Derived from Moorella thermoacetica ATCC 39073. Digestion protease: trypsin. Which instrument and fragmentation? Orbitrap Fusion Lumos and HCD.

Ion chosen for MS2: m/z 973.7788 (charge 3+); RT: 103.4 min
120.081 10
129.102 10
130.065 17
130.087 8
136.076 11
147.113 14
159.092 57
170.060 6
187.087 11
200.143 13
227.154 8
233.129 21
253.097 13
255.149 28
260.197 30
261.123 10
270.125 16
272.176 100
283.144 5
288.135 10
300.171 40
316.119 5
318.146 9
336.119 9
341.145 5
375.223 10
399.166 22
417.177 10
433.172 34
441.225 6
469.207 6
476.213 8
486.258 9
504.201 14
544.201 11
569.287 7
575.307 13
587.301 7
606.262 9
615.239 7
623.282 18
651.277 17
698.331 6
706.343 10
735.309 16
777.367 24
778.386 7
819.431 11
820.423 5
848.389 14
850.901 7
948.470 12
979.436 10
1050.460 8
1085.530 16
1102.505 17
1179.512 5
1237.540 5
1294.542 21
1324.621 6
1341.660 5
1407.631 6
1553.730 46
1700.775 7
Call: WIWTEPYGDAFPDQQHELMAEDIK (prob. 99%)
Chemical formula: C134H187N31O41S; Error: -2.6 ppm; Share of listed intensity explained: 73%; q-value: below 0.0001; Protein: Putative sulfite reductase-associated electron transfer protein DsrO (Moth_1604, Q2RI29); Residues: 89-112; Protein's organism: Moorella thermoacetica; Order not fixed by the main ion series: W1-I2, W3-T4, P6-A10, P12-D13, A20-E21
Interpreted peaks:
  147.113 y1
  260.197 y2
  375.223 y3
  575.307 y5
  706.343 y6
  819.431 y7
  948.470 y8
  1085.530 y9
  1341.660 y11
  1553.730 y13
  777.367 y13²⁺
  1700.775 y14
  850.901 y14²⁺
  1102.505 y19²⁺
  300.171 b2
  587.301 b4
  129.102 y1-H2O
  130.087 y1-NH3
  486.258 y4-H2O
  1324.621 y11-NH3
  569.287 b4-H2O
  698.331 b5-H2O
  272.176 a2
  233.129 internal PY-CO
  261.123 internal PY
  270.125 internal WT-H2O
  288.135 internal WT
  318.146 internal PYG
  336.119 internal YGD
  341.145 internal PDQ
  399.166 internal WTE-H2O
  417.177 internal WTE
  433.172 internal PYGD
  469.207 internal PDQQ
  606.262 internal PDQQH
  651.277 internal PYGDAF
  735.309 internal PDQQHE
  120.081 imm. F
  136.076 imm. Y
  159.092 imm. W